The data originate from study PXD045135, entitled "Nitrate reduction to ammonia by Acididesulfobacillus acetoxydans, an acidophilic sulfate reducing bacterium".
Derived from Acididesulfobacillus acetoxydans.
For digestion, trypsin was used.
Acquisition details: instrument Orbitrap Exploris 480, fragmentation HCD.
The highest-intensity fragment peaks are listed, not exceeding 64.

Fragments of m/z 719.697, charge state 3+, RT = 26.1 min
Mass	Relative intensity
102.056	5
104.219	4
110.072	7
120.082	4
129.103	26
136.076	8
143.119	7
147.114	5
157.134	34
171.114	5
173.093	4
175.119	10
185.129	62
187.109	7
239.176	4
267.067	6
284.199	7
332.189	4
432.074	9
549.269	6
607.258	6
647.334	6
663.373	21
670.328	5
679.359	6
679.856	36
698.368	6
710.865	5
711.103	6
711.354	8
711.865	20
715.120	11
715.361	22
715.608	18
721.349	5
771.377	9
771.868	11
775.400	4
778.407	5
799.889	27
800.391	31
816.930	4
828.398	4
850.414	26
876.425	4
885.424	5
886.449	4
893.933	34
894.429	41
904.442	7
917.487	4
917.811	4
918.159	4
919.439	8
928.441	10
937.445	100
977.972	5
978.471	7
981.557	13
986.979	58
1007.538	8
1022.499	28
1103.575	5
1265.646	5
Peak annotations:
102.06  imm. E
120.08  imm. F
143.12  internal AV-CO
157.13  a2
171.11  internal AV
175.12  y1
185.13  b2
187.11  internal VS
284.20  b3
332.19  y5^2
549.27  y9^2
663.37  y5
670.33  y11^2
771.38  y13^2
778.41  y6
799.89  y14^2
800.39  y14^2 M+1
850.41  y15^2
885.42  y16-NH3^2
893.93  y16^2
894.43  y16^2 M+1
928.44  y17-H2O^2
937.45  y17^2
977.97  y18-H2O^2
978.47  y18-NH3^2
986.98  y18^2
1022.50  y19^2
Proposed sequence: IAVSSTGTTLESTMDQRFGR
Confidence: 0.99
Molecular formula: C89H149N27O33S; Theoretical neutral mass: 2156.0532 Da; Explained intensity: 64%; Cleavages seen: 12 of 19; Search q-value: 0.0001; Taxon: Acididesulfobacillus acetoxydans; Residues the ladder does not order: L10-E11, S12-M14, Q16-G19